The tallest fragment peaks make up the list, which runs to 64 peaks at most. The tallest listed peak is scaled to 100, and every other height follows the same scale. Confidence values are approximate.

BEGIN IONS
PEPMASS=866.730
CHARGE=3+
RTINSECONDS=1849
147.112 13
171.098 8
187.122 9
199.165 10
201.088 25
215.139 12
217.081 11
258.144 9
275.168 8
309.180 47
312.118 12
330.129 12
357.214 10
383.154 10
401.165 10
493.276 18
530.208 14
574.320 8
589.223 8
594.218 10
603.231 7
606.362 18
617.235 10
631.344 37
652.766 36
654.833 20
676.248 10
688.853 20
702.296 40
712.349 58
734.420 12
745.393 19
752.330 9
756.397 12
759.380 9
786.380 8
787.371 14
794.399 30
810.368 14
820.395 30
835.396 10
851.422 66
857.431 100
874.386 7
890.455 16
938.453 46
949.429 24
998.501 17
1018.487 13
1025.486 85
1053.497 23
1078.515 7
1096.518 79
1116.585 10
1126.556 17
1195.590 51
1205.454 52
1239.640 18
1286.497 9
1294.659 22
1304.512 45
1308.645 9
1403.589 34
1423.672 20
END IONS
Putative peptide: EAEAESGGGGSGTDVVVASSGYGAQEVK
Match confidence: 99%
Modifications: none; Calculated monoisotopic mass: 2597.1729 Da; Share of listed intensity explained: 50%; Backbone bonds with an ion: 16 of 27; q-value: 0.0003; Measured neutral mass: 2597.168 Da; Order not shown by the fragments: E1-A2, G7-D14, A24-V27
Peak annotations:
147.112,y1
201.088,b2
217.081,internal ES
258.144,internal VAS
312.118,b3-H2O
330.129,b3
357.214,y3-H2O
383.154,b4-H2O
401.165,b4
530.208,b5
574.320,y5
617.235,b6
631.344,y6
688.853,y14-NH3(2+)
794.399,y7
851.422,y8
938.453,y9
1025.486,y10
1078.515,y11-H2O
1096.518,y11
1195.590,y12
1205.454,b14
1286.497,b15-H2O
1294.659,y13
1304.512,b15
1403.589,b16

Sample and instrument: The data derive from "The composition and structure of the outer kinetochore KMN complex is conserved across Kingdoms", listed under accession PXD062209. The sample comes from Arabidopsis thaliana. Arabidopsis cell cultures expressing GSrhino-tagged baits; GSrhino affinity pull-down, on-bead tryptic digestion; LC-MS/MS on Q Exactive; NSAF-based filtering against a control AP-MS dataset. Sample details: material: cell suspension culture; extract: GSrhino affinity purification, on-bead digest. Digestion protease: trypsin. MS/MS acquired on Q Exactive.